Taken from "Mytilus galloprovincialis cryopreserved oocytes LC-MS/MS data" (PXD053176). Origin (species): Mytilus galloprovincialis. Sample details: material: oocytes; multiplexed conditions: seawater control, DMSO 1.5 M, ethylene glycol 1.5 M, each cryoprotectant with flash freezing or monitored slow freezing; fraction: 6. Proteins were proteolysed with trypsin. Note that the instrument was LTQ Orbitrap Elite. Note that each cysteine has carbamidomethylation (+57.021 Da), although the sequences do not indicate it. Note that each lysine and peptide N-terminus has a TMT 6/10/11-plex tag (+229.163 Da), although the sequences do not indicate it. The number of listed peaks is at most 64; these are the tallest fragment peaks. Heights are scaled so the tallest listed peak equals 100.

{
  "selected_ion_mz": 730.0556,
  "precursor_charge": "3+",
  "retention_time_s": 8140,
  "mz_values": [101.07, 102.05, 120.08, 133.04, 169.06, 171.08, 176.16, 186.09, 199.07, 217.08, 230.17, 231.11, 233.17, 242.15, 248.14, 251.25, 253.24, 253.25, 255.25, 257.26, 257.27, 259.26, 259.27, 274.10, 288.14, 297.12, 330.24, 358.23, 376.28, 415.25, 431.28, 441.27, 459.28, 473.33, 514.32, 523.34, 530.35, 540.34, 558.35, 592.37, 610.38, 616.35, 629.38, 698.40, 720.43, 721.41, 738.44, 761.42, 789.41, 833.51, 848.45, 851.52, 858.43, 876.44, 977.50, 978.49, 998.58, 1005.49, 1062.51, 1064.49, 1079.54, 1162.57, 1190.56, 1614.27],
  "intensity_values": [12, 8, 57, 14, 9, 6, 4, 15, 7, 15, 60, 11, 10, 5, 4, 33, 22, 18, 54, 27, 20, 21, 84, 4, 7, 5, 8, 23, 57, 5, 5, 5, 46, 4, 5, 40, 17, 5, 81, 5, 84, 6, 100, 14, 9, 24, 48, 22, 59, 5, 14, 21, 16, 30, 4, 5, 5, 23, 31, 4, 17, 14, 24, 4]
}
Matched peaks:
y1+ +K 376.28
y2+ +F 523.34
y3+ +S 610.38
y4+ +Q 738.44
y5+ +L 851.52
y6+ +F 998.58
b1+ +Q 358.23
b2+ +T 459.28
b3+ +V 558.35
b4+ +A 629.38
b5+ +C 789.41
b6+ +S 876.44
b7+ +E 1005.49
b8+ +G 1062.51
b9+ +Q 1190.56
y3-H2O+ 592.37
y4-H2O+ 720.43
y4-NH3+ 721.41
y5-H2O+ 833.51
b2-H2O+ 441.27
b3-H2O+ 540.34
b6-H2O+ 858.43
a1+ 330.24
a2+ 431.28
a3+ 530.35
a5+ 761.42
a6+ 848.45
a7+ 977.50
a9+ 1162.57
internal-GQ 186.09
internal-SE-H2O 199.07
internal-SE 217.08
internal-LQ 242.15
internal-SEG 274.10
immonium Q 101.07
immonium E 102.05
immonium F 120.08
immonium C(cam) 133.04
tag ion 230.17
Possible peptides:
1. QTVACSEGQFLQSFK, probability 99%
Mods: only the fixed ones
Share of listed intensity explained: 72%
Observed mass: 2187.145 Da